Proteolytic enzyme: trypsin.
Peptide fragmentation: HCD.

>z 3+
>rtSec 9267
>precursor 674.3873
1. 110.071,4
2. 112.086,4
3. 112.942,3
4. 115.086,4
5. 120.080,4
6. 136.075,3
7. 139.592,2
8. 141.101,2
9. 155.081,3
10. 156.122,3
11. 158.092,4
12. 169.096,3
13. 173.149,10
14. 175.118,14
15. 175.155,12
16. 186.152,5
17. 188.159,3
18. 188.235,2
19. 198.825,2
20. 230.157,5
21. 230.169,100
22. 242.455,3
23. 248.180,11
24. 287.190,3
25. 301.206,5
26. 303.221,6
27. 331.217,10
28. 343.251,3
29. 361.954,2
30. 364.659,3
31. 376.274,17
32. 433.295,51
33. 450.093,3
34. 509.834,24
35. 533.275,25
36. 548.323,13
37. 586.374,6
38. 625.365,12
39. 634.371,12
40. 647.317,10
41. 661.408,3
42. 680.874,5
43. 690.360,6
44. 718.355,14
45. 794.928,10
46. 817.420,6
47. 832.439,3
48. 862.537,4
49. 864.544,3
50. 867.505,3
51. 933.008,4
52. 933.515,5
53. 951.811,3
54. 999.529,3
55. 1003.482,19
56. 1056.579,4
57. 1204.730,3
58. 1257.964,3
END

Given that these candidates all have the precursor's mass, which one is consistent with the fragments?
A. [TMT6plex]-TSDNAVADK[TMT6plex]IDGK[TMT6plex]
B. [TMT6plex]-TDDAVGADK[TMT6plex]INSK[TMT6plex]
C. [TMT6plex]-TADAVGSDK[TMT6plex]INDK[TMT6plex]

Choose A, [TMT6plex]-TSDNAVADK[TMT6plex]IDGK[TMT6plex]. How many b and y ions does each candidate match? 14 for A, 2 for B and 2 for C.

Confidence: confident, 99%
Interpreted peaks: 230.169 (whole tag) | 303.221 (a1) | 331.217 (b1) | 376.274 (y1) | 433.295 (y2) | 509.834 (y5²⁺) | 533.275 (b3) | 548.323 (y3) | 586.374 (internal DK[TMT6plex]I) | 647.317 (b4) | 661.408 (y4) | 680.874 (b9²⁺) | 690.360 (a5) | 718.355 (b5) | 794.928 (b11²⁺) | 817.420 (b6) | 1003.482 (b8) | 1204.730 (y7)